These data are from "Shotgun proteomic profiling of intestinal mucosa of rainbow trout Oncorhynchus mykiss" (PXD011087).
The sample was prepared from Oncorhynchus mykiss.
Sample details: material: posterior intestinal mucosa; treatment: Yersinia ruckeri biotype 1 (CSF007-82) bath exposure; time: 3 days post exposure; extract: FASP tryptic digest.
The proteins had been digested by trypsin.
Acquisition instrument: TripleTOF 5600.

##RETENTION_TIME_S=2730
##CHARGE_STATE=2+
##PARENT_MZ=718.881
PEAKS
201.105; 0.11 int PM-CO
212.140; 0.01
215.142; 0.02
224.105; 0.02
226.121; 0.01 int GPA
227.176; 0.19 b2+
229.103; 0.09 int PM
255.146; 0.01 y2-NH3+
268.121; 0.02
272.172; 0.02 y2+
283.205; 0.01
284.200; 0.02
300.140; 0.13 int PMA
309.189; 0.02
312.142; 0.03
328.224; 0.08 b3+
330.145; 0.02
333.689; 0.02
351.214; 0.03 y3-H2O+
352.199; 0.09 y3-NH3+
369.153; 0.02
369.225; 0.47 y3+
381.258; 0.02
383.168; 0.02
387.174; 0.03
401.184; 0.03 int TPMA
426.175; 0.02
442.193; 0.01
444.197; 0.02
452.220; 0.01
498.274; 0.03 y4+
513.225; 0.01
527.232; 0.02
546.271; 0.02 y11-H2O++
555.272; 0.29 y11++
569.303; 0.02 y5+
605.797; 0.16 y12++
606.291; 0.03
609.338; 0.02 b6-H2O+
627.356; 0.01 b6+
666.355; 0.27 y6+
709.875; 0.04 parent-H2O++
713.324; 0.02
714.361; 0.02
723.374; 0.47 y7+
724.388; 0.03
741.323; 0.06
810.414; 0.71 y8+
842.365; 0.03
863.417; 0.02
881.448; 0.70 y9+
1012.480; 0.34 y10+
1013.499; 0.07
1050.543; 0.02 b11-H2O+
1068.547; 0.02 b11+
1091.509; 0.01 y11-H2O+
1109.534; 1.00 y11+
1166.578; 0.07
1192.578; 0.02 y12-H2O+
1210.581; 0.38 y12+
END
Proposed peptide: LITPMASGPAEPPR (99%)
Modifications: none; Cleavages seen: 11 of 13